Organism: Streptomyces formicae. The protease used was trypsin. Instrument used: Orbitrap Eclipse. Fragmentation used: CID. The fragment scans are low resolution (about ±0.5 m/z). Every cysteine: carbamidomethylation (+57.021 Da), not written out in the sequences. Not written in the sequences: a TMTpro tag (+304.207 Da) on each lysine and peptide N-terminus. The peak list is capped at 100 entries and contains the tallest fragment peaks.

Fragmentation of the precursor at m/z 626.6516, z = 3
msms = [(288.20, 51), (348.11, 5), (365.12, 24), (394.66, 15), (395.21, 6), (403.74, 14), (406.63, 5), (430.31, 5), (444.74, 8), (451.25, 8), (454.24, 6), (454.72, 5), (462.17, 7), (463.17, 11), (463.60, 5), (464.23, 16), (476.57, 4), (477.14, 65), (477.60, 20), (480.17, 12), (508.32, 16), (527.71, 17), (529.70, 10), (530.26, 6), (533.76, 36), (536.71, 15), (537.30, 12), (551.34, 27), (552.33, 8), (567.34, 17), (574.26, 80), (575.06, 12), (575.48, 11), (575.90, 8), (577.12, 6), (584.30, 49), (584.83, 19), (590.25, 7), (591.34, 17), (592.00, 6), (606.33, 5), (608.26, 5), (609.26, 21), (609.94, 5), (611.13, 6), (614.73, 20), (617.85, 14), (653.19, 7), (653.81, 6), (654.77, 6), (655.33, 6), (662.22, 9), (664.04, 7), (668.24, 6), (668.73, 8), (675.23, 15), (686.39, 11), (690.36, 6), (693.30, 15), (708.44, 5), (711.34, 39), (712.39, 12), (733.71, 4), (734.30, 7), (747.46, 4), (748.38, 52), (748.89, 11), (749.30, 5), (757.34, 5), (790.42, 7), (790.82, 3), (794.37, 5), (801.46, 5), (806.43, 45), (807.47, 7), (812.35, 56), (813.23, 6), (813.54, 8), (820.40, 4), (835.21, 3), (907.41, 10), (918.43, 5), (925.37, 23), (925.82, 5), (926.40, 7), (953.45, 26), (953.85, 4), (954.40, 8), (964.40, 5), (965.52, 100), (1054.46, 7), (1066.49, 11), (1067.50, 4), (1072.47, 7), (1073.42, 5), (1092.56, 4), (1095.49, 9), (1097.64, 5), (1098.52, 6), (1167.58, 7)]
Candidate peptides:
1. DGESLFLTCSVW[Trp->Kynurenin]R | good, 90%
Modified residues: oxidation to kynurenine on W12
Matched intensity: 45%
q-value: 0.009
Observed mass: 1876.933 Da
Residues the ladder does not order: D1-E3, W12-R13
Annotated peaks:
ion	m/z
y2	365.12
y3	464.23
y4	551.34
y5	711.34
y6	812.35
y6++	406.63
y7	925.37
y7++	463.17
y8	1072.47
y8++	536.71
b3	606.33
b4	693.30
b5	806.43
b6	953.45
b7	1066.49
b7++	533.76
b8	1167.58
b8++	584.30
b11++	757.34
y2-NH3	348.11
y7-H2O	907.41
y8-H2O++	527.71
b4-H2O	675.23
b11-H2O++	748.38
b6++ or b2	477.14
y4 isotope	552.33
y5 isotope	712.39
b5 isotope	807.47
y6 isotope	813.23
b7 isotope	1067.50
y8 isotope	1073.42